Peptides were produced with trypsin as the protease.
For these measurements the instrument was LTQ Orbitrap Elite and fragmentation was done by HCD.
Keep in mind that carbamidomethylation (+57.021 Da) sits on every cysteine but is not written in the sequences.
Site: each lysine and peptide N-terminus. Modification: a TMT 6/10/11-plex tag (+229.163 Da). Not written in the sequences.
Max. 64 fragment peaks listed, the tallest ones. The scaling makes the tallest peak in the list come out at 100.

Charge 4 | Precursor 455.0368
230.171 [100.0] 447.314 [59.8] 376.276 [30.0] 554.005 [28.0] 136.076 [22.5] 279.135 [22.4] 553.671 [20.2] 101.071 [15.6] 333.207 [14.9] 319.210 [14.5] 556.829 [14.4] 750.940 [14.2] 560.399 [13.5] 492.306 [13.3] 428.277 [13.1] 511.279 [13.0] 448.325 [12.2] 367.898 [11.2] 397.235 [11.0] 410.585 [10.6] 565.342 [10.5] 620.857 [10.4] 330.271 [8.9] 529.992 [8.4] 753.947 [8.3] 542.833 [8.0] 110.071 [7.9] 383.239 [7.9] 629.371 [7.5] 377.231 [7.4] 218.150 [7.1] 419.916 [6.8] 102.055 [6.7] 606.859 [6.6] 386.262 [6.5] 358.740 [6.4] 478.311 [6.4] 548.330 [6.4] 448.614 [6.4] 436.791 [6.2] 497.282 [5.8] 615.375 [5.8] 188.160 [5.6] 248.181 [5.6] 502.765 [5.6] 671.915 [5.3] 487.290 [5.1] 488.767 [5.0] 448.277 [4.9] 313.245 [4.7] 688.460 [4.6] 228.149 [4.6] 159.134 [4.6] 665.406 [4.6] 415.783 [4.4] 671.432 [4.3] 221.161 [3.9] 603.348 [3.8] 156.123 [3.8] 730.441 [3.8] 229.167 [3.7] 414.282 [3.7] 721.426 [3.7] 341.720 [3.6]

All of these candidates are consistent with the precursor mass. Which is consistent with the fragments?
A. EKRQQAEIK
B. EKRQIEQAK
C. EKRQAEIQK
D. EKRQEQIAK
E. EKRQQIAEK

D, that is, EKRQEQIAK. Matched b and y fragment ions: 4 for A, 5 for B, 4 for C, 11 for D and 4 for E.

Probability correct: 99%
Matched peaks: whole tag 230.171; y2 447.314; y1 376.276; imm. Q 101.071; b5-17(2+) 556.829; y3 560.399; b4-17(2+) 492.306; b3-17(2+) 428.277; b5(2+) 565.342; b6-17(2+) 620.857; b6(2+) 629.371; b5(3+) 377.231; b6(3+) 419.916; imm. E 102.055; b2(2+) 358.740; b3(2+) 436.791; y4 688.460; y4-17 671.432; b8(2+) 721.426